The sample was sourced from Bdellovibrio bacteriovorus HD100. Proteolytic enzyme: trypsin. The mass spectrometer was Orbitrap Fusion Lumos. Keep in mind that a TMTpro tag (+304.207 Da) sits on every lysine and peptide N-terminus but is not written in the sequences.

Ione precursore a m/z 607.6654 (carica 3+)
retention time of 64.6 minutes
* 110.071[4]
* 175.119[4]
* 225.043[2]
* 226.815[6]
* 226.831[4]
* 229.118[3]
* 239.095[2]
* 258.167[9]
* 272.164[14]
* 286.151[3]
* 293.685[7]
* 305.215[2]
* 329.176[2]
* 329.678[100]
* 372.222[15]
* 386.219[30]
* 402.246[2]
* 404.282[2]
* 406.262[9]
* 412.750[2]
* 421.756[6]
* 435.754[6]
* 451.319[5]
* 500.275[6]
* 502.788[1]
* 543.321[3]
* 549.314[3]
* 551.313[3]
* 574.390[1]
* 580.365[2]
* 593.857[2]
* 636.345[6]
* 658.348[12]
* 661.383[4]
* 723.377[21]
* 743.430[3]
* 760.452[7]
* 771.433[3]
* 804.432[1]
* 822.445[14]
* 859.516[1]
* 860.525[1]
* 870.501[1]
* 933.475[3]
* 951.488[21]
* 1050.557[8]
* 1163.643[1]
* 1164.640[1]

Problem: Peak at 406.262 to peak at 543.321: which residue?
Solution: A residue mass of 137.059, that of histidine (H), matches the observed gap of 137.059.

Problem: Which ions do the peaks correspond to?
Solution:
* 175.119 = y1
* 402.246 = y3
* 549.314 = y4
* 636.345 = y5
* 723.377 = y6
* 822.445 = y7
* 951.488 = y8
* 1050.557 = y9
* 1163.643 = y10
* 406.262 = b1
* 543.321 = b2
* 272.164 = b2++
* 658.348 = b3
* 329.678 = b3++
* 771.433 = b4
* 386.219 = b4++
* 870.501 = b5
* 435.754 = b5++
* 500.275 = b6++
* 286.151 = y2-NH3
* 804.432 = y7-H2O
* 933.475 = y8-H2O
* 229.118 = int DL
* 110.071 = immonium H
* 305.215 = tag ion
* 1164.640 = y10 M+1

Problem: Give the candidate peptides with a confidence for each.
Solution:
1) THDLVEVSSFVQR | confident, 99%

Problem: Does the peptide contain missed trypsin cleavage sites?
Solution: No missed cleavages.

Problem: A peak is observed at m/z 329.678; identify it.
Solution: The signal at m/z 329.678 corresponds to b3++, namely the first 3 residues (THD), charge 2+.

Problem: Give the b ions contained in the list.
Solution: b1, b2, b3, b4, b5 and b6.